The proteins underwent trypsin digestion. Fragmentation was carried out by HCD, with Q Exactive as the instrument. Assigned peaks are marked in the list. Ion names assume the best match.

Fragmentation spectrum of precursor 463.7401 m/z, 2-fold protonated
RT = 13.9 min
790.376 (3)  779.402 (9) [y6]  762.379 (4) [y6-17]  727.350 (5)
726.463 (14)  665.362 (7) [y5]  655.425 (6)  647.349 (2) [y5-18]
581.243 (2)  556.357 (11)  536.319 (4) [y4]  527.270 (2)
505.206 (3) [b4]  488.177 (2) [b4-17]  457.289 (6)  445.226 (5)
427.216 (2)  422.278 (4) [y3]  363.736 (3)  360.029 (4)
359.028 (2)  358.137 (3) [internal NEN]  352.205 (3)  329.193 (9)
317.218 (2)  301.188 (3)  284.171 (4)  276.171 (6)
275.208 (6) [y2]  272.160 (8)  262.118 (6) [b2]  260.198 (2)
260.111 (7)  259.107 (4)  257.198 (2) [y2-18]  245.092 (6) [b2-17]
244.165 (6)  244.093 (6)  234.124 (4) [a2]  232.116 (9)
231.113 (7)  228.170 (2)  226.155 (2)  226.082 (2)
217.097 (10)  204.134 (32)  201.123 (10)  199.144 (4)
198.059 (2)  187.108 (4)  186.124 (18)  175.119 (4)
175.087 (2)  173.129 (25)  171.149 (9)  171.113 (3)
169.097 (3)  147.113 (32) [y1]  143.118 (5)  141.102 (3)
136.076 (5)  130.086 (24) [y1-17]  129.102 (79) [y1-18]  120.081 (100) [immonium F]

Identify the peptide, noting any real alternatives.
FNENFKK
How sure: high, 99%

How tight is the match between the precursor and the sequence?
That is an error of -0.1 ppm, since the calculated m/z is 463.7402.

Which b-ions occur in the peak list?
b2 and b4.

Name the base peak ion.
The annotation at m/z 120.081 is immonium F, which stands for the immonium ion of phenylalanine.

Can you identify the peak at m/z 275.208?
That peak, m/z 275.208, is y2: the last 2 residues (KK), charge 1+.